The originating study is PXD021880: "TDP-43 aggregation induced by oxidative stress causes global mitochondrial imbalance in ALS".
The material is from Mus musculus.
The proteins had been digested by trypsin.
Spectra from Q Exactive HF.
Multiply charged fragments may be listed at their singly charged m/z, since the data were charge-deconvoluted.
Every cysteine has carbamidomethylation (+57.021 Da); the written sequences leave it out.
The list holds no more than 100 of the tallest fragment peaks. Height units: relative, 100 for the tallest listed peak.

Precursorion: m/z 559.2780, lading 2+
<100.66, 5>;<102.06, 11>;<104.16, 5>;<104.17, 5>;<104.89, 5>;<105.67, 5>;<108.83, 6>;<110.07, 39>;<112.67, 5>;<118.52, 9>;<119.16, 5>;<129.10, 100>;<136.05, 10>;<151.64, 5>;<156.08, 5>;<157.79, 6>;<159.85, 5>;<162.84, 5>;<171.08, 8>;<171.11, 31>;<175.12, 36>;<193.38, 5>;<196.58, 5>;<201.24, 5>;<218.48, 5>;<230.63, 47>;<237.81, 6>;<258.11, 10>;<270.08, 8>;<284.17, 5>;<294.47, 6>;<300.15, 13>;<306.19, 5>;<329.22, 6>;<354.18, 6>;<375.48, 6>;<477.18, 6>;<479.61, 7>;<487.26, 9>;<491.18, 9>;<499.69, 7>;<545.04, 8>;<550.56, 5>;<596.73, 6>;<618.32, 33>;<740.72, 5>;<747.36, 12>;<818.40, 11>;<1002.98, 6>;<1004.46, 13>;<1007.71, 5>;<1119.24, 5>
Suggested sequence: LGEAEGEKER - very strong, 99%
Molecular formula: C45H76N14O19
Monoisotopic mass: 1116.5411 Da
Backbone bonds with an ion: 6 of 9
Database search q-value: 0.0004
Protein match: Centrosomal protein of 131 kDa (Cep131, Q62036)
Order taken from the database: G6-E9
Assignments: 175.12 -> y1; 618.32 -> y5; 747.36 -> y6; 818.40 -> y7; 1004.46 -> y9; 171.11 -> b2; 300.15 -> b3; 258.11 -> int. GEA; 102.06 -> immonium E